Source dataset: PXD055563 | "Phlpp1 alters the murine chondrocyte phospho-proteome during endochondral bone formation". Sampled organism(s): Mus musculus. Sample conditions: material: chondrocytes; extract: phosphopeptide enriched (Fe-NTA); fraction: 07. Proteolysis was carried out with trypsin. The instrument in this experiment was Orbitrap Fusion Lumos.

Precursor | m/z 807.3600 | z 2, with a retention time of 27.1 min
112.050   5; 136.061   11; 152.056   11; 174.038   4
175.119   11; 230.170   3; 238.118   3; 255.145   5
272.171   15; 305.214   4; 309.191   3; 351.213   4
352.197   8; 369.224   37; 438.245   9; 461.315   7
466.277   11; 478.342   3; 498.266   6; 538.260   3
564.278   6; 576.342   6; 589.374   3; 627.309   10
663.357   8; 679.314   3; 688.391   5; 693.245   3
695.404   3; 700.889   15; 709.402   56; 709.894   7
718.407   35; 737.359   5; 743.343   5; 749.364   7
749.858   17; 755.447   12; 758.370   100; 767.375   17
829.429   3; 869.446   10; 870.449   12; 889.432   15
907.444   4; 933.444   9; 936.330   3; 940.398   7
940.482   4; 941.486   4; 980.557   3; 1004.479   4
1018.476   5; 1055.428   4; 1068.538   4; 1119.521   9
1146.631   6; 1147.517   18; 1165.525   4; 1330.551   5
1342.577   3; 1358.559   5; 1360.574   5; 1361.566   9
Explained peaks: 175.119 y1 | 272.171 y2 | 369.224 y3 | 498.266 y4 | 627.309 y5 | 461.315 b1 | 576.342 b2 | 255.145 y2-NH3 | 351.213 y3-H2O | 352.197 y3-NH3 | 940.398 y8-H3PO4 | 1055.428 y9-H3PO4 | 889.432 b5-H3PO4 | 1018.476 b6-H3PO4 | 1147.517 b7-H3PO4 | 758.370 precursor-H3PO4 2+ | 305.214 tag ion
Putative peptide: [TMTpro]-RDES[Phospho]DEEPPR
Match probability: 0.99
Other candidates: none found
Modified residues: a TMTpro tag on the N-terminus and phosphorylation on S4
Calculated monoisotopic mass: 1612.7055 Da
Precursor mass error: -0.0 ppm
Bonds covered: 7 of 9
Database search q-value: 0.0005
Neutral mass: 1612.705 Da
Stretches of unproven order: E3-D5